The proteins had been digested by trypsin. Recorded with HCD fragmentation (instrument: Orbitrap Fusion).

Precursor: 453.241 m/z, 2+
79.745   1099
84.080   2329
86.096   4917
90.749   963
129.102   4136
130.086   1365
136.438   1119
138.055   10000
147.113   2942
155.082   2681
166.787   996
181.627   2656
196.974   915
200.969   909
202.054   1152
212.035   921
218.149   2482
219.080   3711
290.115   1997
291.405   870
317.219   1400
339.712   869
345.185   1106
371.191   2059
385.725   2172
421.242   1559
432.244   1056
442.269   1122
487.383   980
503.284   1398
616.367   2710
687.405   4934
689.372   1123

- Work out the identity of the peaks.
  147.113: y1, 218.149: y2, 317.219: y3, 432.244: y4, 503.284: y5, 616.367: y6, 687.405: y7, 219.080: b2, 290.115: b3, 129.102: y1-H2O, 130.086: y1-NH3, 155.082: b2-CH4SO, 421.242: precursor-CH4SO²⁺, 371.191: int. ALAD, 84.080: immonium K-NH3, 86.096: immonium L/I

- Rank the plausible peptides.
  AM(ox)ALADVAK (almost certain, 99%)

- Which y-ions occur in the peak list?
  y1, y2, y3, y4, y5, y6 and y7.

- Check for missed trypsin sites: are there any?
  It has none.